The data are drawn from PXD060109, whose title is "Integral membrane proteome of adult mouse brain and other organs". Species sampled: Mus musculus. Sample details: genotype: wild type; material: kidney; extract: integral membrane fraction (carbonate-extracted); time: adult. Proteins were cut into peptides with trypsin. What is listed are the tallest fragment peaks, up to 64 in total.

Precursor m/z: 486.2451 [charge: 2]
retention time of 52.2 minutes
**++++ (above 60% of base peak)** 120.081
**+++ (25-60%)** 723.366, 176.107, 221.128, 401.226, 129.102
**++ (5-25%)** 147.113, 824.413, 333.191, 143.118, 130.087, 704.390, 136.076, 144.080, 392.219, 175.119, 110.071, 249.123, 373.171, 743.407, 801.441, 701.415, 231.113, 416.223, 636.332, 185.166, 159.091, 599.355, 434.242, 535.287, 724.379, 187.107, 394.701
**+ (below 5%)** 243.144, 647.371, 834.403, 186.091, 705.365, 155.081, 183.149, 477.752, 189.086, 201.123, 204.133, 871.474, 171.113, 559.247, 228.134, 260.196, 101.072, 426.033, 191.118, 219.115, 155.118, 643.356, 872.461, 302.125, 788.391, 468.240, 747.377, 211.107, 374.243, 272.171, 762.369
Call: FTSTTTWK
Conf.: very high
Not ruled out: nothing close
Modifications: none; Molecular formula: C45H66N10O14; Calculated mass: 970.4760 Da; Intensity explained: 49%; Bonds covered: 7 of 7; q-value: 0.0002; From protein: Insulin-like growth factor 1 receptor (Igf1r, Q60751); Species: Mus musculus; Order not fixed by the main ion series: none
Matched peaks:
120.081: imm(F)
129.102: y1-H2O
130.087: y1-NH3
147.113: y1
159.091: imm(W)
189.086: internal TS
221.128: a2
231.113: b2-H2O
249.123: b2
333.191: y2
434.242: y3
535.287: y4
636.332: y5
723.366: y6
824.413: y7